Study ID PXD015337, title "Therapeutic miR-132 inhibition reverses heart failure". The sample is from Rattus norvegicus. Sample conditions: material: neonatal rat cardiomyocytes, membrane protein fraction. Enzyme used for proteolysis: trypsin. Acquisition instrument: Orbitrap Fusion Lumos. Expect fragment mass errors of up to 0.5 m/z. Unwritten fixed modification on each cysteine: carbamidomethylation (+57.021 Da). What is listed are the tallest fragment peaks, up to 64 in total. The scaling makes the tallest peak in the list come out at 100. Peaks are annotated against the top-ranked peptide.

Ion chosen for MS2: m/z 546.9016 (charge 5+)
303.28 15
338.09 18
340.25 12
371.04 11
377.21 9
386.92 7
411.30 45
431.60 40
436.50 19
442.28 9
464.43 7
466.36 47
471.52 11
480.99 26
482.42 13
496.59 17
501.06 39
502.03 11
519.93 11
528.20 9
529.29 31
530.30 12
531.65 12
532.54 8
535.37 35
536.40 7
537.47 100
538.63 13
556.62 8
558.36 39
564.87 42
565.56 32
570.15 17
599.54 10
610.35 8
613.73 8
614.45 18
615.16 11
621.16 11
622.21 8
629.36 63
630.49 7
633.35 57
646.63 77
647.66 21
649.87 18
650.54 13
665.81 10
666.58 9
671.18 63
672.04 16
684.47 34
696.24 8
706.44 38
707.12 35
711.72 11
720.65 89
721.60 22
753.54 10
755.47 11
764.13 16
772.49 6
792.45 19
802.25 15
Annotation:
  464.43 y11^3
  753.54 y12^2
  613.73 b11^2
  671.18 b12^2
  802.25 b14^2
  720.65 b13^2 or b19^3
Best candidate: KLKPNPSLLFSDVYQEMPAQLRR - 90%
Mods: none; Theoretical neutral mass: 2729.4687 Da; Matched intensity: 13%; Backbone bonds with an ion: 3 of 22; Protein: 2-oxoisovalerate dehydrogenase subunit alpha, mitochondrial (Bckdha, P11960); Species: Rattus norvegicus; Neutral mass: 2729.472 Da